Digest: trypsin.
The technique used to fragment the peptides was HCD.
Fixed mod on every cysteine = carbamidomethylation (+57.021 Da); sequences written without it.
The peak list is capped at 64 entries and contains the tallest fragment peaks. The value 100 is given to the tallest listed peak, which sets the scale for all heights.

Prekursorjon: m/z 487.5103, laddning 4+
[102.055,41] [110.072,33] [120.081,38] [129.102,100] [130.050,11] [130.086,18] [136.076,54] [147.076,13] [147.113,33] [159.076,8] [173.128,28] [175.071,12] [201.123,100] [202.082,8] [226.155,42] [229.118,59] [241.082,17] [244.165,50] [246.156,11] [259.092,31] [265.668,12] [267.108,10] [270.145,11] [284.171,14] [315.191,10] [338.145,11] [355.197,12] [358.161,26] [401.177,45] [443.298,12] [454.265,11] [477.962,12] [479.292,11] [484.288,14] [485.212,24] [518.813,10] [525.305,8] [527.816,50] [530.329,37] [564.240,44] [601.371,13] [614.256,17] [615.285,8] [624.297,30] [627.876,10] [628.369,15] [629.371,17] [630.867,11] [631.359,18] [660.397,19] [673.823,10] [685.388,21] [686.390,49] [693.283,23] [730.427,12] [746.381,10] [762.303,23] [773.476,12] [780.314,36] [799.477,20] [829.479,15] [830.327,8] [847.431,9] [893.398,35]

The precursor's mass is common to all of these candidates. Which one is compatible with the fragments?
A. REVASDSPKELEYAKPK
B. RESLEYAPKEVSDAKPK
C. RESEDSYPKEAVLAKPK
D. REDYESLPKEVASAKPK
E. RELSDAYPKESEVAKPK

Answer: D

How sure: firm, 99%
Peak assignments: Imm-E (102.055), y1-H2O+ (129.102), y1-NH3+ (130.086), Imm-Y (136.076), y1+ (147.113), y2-H2O+ (226.155), y2+ (244.165), y5++ (265.668), internal PKE (355.197), b3+ (401.177), y4+ (443.298), internal PKEV (454.265), y9++ (479.292), y10-H2O++ (518.813), internal PKEVA (525.305), y10++ (527.816), y5+ (530.329), b4+ (564.240), y6+ (601.371), b10++ (624.297), y12++ (627.876), b5+ (693.283), b6-H2O+ (762.303), b6+ (780.314), y8+ (829.479), b7+ (893.398)
Probable second peptide in the scan: HEAFETDFTVHK (3+, m/z 487.57): b2+ (267.108), y2+ (284.171), b3+ (338.145), y4+ (484.288), b4+ (485.212), b5+ (614.256), y5+ (631.359), y6+ (746.381), b7+ (830.327), y7+ (847.431)